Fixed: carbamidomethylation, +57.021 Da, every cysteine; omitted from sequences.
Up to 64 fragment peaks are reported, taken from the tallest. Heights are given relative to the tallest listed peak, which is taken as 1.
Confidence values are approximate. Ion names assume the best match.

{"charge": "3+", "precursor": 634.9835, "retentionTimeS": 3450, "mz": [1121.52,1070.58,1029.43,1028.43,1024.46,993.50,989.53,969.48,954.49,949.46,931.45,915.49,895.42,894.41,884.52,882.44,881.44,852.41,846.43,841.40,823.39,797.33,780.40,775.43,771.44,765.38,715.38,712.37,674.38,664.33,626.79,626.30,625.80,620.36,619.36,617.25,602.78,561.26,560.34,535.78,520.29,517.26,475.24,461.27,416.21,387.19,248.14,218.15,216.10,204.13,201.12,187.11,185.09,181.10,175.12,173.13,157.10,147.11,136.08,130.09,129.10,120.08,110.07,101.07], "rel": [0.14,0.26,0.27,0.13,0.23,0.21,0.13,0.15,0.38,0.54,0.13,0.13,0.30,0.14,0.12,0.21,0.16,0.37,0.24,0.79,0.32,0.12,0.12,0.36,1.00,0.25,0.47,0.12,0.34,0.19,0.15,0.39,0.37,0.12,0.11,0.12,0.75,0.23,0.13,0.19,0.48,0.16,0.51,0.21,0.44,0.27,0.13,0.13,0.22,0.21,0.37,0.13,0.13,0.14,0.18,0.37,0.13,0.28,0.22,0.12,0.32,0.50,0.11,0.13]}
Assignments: 110.07 = H immonium | 120.08 = F immonium | 129.10 = y1-H2O | 130.09 = y1-NH3 | 147.11 = y1 | 187.11 = y2-NH3 | 204.13 = y2 | 416.21 = y4 | 475.24 = y9^2+ | 517.26 = y5 | 664.33 = y6 | 712.37 = b7 | 765.38 = y7 | 823.39 = b8-H2O | 841.40 = b8 | 852.41 = y8 | 931.45 = y9-H2O | 949.46 = y9 | 954.49 = b9
Matches:
- LTTHSATELPSTFTPDGK: 99%
Modifications: none
Molecular formula: C83H131N21O30
Precursor error: -4.4 ppm
Bonds covered: 10 of 17
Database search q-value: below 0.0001
Neutral mass: 1901.929 Da
Order not shown by the fragments: L1-T7, P15-D16
Likely interfering peptide: SLGEIPAATAVNK [z=2] - 201.12 = b2 | 387.19 = b4 | 674.38 = y7 | 771.44 = y8 | 884.52 = y9 | 1070.58 = y11

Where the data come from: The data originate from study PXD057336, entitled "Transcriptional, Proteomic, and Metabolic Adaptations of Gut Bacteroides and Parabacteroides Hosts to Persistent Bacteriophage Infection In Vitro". The digesting enzyme was trypsin. Acquisition: HCD on Orbitrap Exploris 480.